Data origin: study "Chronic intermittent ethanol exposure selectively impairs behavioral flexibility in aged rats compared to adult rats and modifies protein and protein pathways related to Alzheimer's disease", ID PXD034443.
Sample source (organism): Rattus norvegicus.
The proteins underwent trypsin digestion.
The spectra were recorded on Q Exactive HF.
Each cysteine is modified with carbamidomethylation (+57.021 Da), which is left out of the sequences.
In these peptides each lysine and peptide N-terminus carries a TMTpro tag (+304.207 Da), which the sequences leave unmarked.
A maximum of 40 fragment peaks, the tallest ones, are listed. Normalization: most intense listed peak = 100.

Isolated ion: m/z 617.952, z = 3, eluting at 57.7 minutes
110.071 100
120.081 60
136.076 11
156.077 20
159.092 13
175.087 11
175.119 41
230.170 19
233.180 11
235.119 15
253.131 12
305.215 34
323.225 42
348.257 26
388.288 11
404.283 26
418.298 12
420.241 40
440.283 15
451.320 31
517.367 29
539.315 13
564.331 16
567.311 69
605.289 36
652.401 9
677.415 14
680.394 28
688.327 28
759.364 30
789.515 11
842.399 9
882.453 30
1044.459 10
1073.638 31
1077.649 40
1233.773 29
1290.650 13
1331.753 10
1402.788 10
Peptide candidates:
* DFLSDM(ox)AM(ox)SEVDR	99%
Chemical formula: C70[13C]7H123N17[15N]2O29S2; Calculated mass: 1850.8351 Da; Protein match: Ras/Rap GTPase-activating protein SynGAP (Syngap1, Q9QUH6); Protein positions: 463-475; Species: Rattus norvegicus; Neutral mass: 1850.834 Da
Interpreted peaks: 120.081 F immonium; 175.119 y1; 305.215 tag ion; 420.241 b1; 539.315 a2; 567.311 b2; 605.289 y5; 652.401 a3; 680.394 b3; 688.327 y6-CH4SO; 759.364 y7-CH4SO; 882.453 b5